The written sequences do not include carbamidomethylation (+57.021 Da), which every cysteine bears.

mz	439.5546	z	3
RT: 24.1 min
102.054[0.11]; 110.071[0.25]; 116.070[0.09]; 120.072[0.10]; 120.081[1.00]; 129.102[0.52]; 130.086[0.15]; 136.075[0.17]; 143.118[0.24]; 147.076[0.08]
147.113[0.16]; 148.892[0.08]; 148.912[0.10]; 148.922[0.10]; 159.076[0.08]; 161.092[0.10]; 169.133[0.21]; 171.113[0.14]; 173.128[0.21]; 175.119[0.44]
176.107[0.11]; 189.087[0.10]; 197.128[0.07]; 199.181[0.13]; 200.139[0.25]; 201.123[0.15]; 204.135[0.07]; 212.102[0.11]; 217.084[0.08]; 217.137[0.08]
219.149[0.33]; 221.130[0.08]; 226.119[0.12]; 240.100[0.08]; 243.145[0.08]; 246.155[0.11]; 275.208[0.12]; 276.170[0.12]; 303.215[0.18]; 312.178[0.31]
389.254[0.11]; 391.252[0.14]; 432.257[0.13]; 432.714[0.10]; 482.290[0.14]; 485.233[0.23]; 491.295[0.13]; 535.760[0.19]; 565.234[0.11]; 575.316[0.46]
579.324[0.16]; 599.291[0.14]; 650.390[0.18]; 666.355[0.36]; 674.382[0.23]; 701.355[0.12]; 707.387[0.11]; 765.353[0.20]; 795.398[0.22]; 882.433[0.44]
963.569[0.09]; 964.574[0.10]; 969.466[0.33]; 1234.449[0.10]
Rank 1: VFTSSESFEKR (prob. 0.99)
Elemental formula: C58H89N15O20; Calculated monoisotopic mass: 1315.6408 Da; Precursor error: +0.9 ppm; Intensity explained: 37%; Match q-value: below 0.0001; Neutral mass: 1315.642 Da
Peak assignments:
immonium E: 102.05
immonium F: 120.08
y1: 175.12
a2: 219.15
y2: 303.22
y3: 432.26
y7-H2O++: 432.71
y8++: 485.23
y9++: 535.76
y4: 579.32
y5: 666.36
y6: 795.40
y7: 882.43
y8: 969.47

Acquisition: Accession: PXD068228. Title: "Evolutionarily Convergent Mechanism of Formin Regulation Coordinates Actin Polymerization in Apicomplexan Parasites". Material from Toxoplasma gondii ME49 was analysed. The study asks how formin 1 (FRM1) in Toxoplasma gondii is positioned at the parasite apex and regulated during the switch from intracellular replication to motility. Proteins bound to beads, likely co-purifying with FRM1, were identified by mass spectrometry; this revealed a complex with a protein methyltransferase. Experimental condition: strain: ME49; extract: in-gel tryptic digest. Protein digestion was performed with trypsin. Note that the instrument was Orbitrap Eclipse.